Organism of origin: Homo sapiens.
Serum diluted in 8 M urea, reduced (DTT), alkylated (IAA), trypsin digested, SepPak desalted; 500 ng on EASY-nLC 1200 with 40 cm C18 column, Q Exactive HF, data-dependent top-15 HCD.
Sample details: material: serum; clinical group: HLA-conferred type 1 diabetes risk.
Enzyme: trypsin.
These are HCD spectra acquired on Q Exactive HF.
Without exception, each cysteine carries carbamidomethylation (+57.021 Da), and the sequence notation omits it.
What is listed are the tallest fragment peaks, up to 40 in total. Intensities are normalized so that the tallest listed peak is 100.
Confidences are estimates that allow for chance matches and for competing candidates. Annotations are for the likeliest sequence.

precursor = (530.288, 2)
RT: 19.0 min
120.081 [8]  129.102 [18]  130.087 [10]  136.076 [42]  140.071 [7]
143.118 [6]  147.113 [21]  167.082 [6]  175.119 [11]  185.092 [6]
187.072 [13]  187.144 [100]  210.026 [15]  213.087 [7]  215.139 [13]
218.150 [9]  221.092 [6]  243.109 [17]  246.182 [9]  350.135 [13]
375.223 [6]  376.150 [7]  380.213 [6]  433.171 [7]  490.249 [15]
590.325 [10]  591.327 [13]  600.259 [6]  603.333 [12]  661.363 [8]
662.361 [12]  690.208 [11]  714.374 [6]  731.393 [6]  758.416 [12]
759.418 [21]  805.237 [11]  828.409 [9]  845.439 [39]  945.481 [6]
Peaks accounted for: y1 = 147.113, y2 = 246.182, y3 = 375.223, y4 = 490.249, y5 = 603.333, y6 = 731.393, y7 = 845.439, b2 = 215.139, y1-18 = 129.102, y1-17 = 130.087, y6-17 = 714.374, y7-17 = 828.409, a2 = 187.144, internal NQ = 243.109
Interpretation: TLNQIDEVK [99%]
Calculated monoisotopic mass: 1058.5608 Da
Cleavages seen: 7 of 8
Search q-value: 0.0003
Species: Homo sapiens
Order not fixed by the main ion series: T1-L2